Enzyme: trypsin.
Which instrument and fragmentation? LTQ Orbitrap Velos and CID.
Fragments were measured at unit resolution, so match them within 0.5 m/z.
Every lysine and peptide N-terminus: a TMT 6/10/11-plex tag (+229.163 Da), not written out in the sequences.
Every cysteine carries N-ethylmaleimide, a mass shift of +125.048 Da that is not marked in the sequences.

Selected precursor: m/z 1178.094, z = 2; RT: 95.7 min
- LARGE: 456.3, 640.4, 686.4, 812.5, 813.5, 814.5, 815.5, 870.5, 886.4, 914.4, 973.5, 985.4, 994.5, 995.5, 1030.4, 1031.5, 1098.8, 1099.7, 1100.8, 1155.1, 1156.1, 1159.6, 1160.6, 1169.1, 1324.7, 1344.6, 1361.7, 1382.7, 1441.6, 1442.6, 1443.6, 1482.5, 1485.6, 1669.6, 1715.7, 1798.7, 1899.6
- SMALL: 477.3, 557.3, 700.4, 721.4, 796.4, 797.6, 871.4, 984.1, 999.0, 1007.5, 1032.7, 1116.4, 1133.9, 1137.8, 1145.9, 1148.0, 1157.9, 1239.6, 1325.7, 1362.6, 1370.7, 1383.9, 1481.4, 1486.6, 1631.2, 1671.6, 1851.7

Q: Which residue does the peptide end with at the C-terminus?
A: K = lysine.

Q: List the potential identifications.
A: LLTECPPMMDTEYTK - near certain

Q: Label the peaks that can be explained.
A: y10 (1441.6); b5 (914.4); b10 (1485.6); y5 (870.5); y11 (1669.6); b4 (686.4); y10 iso1 (1442.6); a5 (886.4); y13 (1899.6); y9 (1344.6); y6 (985.4); prec-H2O++ (1169.1); b2 (456.3); b12 (1715.7); y3 (640.4); y12 (1798.7); y7 (1116.4); y10++ (721.4); y5 iso1 (871.4); b8 (1239.6); b3 (557.3); y2 (477.3); b9 (1370.7); b10 iso1 (1486.6)

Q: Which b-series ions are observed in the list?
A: b2, b3, b4, b5, b8, b9, b10 and b12.

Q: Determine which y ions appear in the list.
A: y2, y3, y5, y6, y7, y9, y10, y11, y12 and y13.